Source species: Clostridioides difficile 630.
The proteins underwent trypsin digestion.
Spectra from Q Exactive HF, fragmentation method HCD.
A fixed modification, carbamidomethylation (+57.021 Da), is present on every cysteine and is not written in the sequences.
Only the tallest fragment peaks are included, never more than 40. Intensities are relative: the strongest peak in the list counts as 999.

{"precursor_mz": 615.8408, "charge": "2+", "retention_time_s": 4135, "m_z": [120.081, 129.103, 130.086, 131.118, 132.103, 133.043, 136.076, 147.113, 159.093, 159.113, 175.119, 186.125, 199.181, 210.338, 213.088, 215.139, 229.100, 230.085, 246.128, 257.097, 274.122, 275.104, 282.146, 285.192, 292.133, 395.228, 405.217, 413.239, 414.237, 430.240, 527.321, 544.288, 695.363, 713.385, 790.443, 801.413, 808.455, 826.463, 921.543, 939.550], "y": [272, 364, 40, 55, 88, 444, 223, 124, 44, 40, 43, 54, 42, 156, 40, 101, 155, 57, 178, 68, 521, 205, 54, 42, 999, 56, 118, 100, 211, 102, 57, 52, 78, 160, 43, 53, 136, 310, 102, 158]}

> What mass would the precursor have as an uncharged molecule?
1229.667 Da, where the mass equals 2 times (m/z − 1.00728).

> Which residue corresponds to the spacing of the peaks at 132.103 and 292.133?
The match is cysteine (C) with carbamidomethylation: gap 160.030, residue mass 160.031.

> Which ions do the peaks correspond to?
y1 +L = 132.103; y2 +C = 292.133; y3 +I = 405.217; b3 +VGK = 285.192; b4 +E = 414.237; b7 +PTT = 713.385; b8 +I = 826.463; b9 +I = 939.550; y2-H2O = 274.122; b7-H2O = 695.363; b8-H2O = 808.455; b9-H2O = 921.543; a2 = 129.103; internal GK = 186.125; internal TI = 215.139; internal PTTI = 413.239; imm. C(cam) = 133.043

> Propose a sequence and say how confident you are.
VGKEPTTIICL
Est. probability: 0.99